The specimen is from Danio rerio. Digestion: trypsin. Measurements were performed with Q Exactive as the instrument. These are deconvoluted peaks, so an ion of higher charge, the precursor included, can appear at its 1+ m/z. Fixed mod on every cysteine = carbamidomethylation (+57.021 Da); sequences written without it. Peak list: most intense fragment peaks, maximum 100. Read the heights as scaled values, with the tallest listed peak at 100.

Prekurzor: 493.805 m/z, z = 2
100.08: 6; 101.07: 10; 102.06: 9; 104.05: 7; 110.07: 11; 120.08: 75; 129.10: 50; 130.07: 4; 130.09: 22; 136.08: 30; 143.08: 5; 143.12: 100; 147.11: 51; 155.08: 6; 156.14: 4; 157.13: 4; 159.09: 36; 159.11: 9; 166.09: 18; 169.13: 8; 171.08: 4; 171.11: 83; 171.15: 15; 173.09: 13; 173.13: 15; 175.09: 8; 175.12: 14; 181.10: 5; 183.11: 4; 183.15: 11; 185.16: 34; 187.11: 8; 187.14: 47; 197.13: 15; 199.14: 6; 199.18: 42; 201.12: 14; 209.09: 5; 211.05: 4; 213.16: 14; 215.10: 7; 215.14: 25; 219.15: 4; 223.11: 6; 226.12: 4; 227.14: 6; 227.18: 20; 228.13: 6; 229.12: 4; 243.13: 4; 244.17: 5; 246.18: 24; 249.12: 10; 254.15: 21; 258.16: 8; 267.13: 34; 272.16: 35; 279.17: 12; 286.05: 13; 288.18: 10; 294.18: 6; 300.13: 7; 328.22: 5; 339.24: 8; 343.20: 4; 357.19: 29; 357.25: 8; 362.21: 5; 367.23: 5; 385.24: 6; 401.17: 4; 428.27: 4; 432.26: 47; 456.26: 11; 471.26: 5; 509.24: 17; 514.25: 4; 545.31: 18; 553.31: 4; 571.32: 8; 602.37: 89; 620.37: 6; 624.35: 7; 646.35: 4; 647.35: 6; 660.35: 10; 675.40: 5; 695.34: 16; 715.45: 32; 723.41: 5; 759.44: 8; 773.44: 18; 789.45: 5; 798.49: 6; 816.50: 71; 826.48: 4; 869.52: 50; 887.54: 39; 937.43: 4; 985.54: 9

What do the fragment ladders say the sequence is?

At charge 2+, a precursor m/z of 493.805 gives a neutral mass of 985.595 Da.

For the y series, read from the C-terminus and start from water plus a proton (19.018):
y1 147.11: +128.09 = K
y2 246.18: +99.07 = V
y3 432.26: +186.08 = W
y5 602.37: +170.11 = maybe A + V, or G + L/I; order not shown
y6 715.45: +113.08 = L/I
y7 816.50: +101.05 = T
y8 887.54: +71.04 = A
Remainder from the last y ion to MH+: 99.06 = V

We read the b series from the N-terminus, starting from a proton (1.007):
b2 171.11: +170.10 = maybe A + V, or G + L/I; order not shown
b3 272.16: +101.05 = T
b4 385.24: +113.08 = L/I

Together the steps give VATL(170.11 Da)WVK, with each open stretch written as its mass. Each L may be isoleucine.

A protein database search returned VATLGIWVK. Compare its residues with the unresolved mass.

170.11 Da is GI, whose residues add up to 170.106.
Total: 985.596 Da calculated, 985.595 Da from the precursor.

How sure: secure
Explained peaks: y1-H2O = 129.10 | y1-NH3 = 130.09 | a2 = 143.12 | y1 = 147.11 | int. AT-H2O = 155.08 | W immonium = 159.09 | b2 = 171.11 | int. AT = 173.09 | int. TL-CO = 187.14 | int. TL-H2O = 197.13 | int. TL = 215.14 | a3 = 244.17 | y2 = 246.18 | b3-H2O = 254.15 | b3 = 272.16 | int. ATLG = 343.20 | int. GIW = 357.19 | a4 = 357.25 | b4-H2O = 367.23 | b4 = 385.24 | y3 = 432.26 | int. GIWV = 456.26 | y5 = 602.37 | y6 = 715.45 | b7-H2O = 723.41 | y7-H2O = 798.49 | y7 = 816.50 | y8-H2O = 869.52 | y8 = 887.54